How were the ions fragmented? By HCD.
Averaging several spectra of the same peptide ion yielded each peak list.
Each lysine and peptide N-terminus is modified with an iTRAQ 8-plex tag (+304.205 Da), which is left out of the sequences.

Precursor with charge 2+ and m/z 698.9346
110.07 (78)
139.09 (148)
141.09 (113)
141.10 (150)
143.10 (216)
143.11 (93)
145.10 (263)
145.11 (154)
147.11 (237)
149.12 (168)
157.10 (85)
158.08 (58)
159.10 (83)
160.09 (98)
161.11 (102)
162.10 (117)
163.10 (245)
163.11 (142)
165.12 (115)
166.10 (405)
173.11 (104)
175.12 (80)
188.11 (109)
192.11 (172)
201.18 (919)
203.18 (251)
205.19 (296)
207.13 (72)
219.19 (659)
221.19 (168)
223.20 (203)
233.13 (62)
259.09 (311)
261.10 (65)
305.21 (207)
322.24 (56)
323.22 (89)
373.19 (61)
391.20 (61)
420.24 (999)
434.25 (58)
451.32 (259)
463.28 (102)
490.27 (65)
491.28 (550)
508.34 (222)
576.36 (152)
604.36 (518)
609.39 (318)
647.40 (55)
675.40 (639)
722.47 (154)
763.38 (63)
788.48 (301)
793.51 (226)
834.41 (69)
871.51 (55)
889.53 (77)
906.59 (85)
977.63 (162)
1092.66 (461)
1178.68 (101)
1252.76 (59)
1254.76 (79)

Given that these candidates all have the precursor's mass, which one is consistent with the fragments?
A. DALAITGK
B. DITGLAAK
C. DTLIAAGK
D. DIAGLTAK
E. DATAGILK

A
Tally of matched b and y ions: 13 for A, 3 for B, 5 for C, 5 for D and 5 for E.

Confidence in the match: 0.99
Ions assigned:
ion	m/z
y1	451.32
y2	508.34
y3	609.39
y4	722.47
y5	793.51
y6	906.59
y7	977.63
b1	420.24
b2	491.28
b3	604.36
b4	675.40
b5	788.48
b6	889.53
b6-H2O	871.51
a2	463.28
a3	576.36
a4	647.40
intact tag	305.21